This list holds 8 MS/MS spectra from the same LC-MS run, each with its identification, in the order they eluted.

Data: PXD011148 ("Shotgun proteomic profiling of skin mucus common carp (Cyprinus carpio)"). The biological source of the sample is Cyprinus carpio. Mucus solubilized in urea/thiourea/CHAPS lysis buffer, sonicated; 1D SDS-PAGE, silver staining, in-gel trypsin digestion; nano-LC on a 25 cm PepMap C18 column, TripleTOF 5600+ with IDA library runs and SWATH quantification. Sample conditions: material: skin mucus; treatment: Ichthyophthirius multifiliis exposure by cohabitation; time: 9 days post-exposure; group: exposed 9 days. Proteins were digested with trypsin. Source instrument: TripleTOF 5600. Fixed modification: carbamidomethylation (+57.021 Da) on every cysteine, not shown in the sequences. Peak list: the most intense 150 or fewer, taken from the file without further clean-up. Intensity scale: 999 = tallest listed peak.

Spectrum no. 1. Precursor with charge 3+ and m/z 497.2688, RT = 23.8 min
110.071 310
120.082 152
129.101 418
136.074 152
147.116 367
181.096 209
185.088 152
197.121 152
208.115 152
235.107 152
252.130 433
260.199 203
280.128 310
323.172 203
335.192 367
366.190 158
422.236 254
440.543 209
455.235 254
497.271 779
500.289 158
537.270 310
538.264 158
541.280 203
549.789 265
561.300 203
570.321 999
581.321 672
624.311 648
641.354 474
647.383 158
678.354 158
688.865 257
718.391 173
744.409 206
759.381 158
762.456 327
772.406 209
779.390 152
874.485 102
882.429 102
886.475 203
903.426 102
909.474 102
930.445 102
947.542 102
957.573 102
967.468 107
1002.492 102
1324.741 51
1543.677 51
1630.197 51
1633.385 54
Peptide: [Gln->pyro-Glu]-QPAAPRPAHFVSTK [99%]
Bond coverage: 7 of 13
Peak labels:
110.07	imm. H
120.08	imm. F
129.10	y(1)-H2O
181.10	a(2)
252.13	a(3)
280.13	b(3)
335.19	y(3)
455.24	b(9)++
570.32	y(10)++
581.32	y(5)
641.35	y(12)++
718.39	y(6)
744.41	a(8)
772.41	b(8)
886.48	y(8)
909.47	b(9)

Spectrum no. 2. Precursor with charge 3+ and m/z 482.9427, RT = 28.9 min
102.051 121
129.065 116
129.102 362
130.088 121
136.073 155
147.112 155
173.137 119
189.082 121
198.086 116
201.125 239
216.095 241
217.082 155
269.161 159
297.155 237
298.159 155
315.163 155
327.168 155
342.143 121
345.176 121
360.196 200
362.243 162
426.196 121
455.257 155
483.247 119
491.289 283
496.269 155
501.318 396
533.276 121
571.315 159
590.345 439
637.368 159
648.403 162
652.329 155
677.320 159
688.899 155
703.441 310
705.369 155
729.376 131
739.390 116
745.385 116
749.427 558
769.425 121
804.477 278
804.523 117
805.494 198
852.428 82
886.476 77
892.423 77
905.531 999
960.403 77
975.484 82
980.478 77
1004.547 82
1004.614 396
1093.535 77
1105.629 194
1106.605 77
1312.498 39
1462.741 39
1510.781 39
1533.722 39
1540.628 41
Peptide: AGVNTVTTLVESKK [99%]
Bond coverage: 10 of 13
Peak labels:
129.07	b(2)
129.10	y(1)-H2O
130.09	y(1)-NH3
147.11	y(1)
297.16	int. VNT-H2O
315.16	int. VNT
327.17	int. ESK-H2O
345.18	int. ESK
362.24	y(3)
426.20	b(5)-NH3
491.29	y(4)
590.35	y(5)
703.44	y(6)
804.48	y(7)
905.53	y(8)
1004.61	y(9)
1105.63	y(10)

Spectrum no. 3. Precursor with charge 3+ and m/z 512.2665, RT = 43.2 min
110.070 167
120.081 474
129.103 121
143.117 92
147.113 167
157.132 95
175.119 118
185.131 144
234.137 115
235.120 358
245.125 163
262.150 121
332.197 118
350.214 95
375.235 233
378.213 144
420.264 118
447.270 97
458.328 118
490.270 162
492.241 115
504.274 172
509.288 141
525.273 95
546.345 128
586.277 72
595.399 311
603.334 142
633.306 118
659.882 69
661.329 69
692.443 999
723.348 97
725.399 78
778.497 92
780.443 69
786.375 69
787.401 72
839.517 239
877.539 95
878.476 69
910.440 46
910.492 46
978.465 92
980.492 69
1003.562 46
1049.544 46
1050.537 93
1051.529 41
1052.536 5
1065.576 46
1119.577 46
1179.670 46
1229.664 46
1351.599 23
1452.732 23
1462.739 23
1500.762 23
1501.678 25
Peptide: AINQETGAFVEISR [99%]
Bond coverage: 7 of 13
Peak labels:
120.08	imm. F
157.13	a(2)
175.12	y(1)
185.13	b(2)
245.13	y(2)-NH3
262.15	y(2)
375.24	y(3)
490.27	y(9)++
504.27	y(4)
878.48	y(8)

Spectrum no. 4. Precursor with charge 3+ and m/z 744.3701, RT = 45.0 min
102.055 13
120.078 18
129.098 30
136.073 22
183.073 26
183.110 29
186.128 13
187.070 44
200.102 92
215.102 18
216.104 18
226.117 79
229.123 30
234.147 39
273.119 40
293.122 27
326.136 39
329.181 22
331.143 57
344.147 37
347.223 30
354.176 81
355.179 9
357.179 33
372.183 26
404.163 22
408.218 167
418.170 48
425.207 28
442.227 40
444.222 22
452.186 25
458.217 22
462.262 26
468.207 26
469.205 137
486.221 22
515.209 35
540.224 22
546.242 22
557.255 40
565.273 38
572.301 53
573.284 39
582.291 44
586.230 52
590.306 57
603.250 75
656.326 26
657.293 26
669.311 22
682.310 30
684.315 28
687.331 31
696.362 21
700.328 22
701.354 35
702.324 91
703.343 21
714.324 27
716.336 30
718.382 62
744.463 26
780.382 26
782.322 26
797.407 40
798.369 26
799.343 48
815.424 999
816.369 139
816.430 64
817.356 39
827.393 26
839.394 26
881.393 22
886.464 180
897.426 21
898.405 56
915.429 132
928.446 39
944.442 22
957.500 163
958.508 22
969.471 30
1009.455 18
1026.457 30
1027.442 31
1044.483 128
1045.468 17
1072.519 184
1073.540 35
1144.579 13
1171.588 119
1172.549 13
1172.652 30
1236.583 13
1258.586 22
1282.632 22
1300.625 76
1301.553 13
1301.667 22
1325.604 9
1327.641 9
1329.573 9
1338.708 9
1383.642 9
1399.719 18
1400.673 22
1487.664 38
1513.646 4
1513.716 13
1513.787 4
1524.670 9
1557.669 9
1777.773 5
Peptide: QCVGRTIDRSENAYFISSK [85%]
Bond coverage: 4 of 18
Species: Cyprinus carpio
Peak labels:
102.06	imm. E
234.15	y(2)
408.22	b(7)++
573.28	y(10)++
700.33	b(12)-NH3++
797.41	b(7)-H2O
815.42	b(7)
816.43	b(7) iso1
1301.67	y(11)

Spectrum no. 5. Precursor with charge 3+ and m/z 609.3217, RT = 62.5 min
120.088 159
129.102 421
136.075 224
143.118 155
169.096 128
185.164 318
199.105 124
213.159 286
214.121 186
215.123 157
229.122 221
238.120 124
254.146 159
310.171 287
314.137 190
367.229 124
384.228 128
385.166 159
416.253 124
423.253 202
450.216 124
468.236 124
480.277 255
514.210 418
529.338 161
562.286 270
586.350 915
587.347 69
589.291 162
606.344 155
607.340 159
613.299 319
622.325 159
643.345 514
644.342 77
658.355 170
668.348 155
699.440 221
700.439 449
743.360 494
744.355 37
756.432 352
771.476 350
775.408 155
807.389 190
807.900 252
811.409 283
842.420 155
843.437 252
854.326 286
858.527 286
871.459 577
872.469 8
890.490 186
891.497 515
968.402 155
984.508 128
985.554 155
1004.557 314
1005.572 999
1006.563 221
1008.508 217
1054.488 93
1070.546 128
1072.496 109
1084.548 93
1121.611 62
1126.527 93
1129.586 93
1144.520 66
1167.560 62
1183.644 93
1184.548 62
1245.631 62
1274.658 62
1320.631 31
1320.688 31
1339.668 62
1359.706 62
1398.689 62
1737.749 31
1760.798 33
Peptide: TKPTDAEVLDIYGLYK [99%]
Bond coverage: 9 of 15
Peak labels:
129.10	y(1)-H2O
136.08	imm. Y
310.17	y(2)
314.14	int. PTD
423.25	y(3)
480.28	y(4)
514.21	int. PTDAE
643.35	y(5)
644.34	y(5) iso1
743.36	b(7)
756.43	y(6)
842.42	b(8)
871.46	y(7)
872.47	y(7) iso1
1070.55	b(10)
1183.64	b(11)
1398.69	y(12)

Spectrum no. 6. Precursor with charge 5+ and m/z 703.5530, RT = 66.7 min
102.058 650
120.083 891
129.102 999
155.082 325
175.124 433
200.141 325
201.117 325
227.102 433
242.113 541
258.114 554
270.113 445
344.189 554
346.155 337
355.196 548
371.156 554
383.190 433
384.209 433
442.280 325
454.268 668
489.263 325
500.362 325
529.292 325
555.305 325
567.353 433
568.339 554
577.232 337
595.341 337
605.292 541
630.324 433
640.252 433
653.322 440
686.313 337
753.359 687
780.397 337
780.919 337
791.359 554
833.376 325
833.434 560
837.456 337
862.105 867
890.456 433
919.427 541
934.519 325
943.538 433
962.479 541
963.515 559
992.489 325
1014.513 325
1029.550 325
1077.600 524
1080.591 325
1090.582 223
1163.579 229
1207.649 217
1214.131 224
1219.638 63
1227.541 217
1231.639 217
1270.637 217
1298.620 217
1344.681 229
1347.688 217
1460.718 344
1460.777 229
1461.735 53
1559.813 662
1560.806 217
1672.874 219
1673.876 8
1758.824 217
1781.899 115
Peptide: ITFGGEADQAPGSEPGDIVLVLQEKEHETYKR [90%]
Bond coverage: 14 of 31
Peak labels:
120.08	imm. F
175.12	y(1)
270.11	int. PGD
605.29	b(6)
791.36	b(8)
833.43	y(6)
919.43	b(9)
934.52	y(15)-NH3++
962.48	y(7)
1077.60	y(18)++
1090.58	y(8)
1214.13	y(21)++
1219.64	y(9)
1347.69	y(10)
1460.78	y(11)
1559.81	y(12)
1560.81	y(12) iso1
1672.87	y(13)
1673.88	y(13) iso1

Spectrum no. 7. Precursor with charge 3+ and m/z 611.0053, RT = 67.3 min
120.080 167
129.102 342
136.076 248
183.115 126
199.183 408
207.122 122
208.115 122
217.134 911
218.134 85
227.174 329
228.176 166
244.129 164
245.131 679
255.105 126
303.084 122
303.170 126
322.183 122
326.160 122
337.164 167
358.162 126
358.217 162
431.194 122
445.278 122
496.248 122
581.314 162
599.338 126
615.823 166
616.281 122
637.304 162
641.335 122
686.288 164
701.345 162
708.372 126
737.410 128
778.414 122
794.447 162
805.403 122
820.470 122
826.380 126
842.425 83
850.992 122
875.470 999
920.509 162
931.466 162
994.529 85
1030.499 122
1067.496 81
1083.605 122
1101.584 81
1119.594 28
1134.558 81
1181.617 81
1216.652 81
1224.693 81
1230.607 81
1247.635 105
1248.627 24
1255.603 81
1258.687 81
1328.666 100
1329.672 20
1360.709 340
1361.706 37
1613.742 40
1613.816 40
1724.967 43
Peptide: MIIIIEDKPAFDNALK [90%]
Bond coverage: 7 of 15
Species: Cyprinus carpio
Peak labels:
120.08	imm. F
129.10	y(1)-H2O
217.13	a(2)
245.13	b(2)
358.16	int. IED
358.22	b(3)
431.19	int. PAFD
445.28	y(4)
737.41	y(13)++
778.41	y(7)
875.47	y(8)
1101.58	y(10)-NH3
1230.61	y(11)-NH3
1247.64	y(11)
1360.71	y(12)
1361.71	y(12) iso1

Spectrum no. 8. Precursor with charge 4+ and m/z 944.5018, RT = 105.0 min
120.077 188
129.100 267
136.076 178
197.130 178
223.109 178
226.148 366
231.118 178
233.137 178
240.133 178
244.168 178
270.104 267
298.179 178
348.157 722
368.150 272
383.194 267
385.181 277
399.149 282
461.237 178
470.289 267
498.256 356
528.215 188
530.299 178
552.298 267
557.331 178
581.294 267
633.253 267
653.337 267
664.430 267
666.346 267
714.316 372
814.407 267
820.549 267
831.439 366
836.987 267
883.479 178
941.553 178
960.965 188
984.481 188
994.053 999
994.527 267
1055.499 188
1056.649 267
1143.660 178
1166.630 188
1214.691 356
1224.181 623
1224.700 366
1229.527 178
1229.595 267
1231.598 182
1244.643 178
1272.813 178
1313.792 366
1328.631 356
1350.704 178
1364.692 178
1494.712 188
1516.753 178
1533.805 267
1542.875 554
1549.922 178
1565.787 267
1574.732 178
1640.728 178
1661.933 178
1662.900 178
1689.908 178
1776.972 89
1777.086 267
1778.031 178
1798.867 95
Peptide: QGAQLVSFPGDEVPSYLPLSFNDVASHVRPLLPKP [90%]
Bond coverage: 14 of 34
Species: Cyprinus carpio
Peak labels:
136.08	imm. Y
244.17	y(2)
348.16	int. PSY
368.15	b(4)-NH3
385.18	b(4)
399.15	int. PGDE
461.24	int. PSYL
498.26	b(5)
664.43	y(6)
666.35	b(7)-H2O
814.41	b(8)-NH3
820.55	y(7)
831.44	b(8)
994.05	y(18)++
1056.65	y(9)
1166.63	y(21)-H2O++
1224.18	y(22)++
1229.60	b(12)
1313.79	y(12)
1328.63	b(13)
1494.71	b(15)-H2O
1542.88	y(14)
1689.91	y(15)
1776.97	y(16)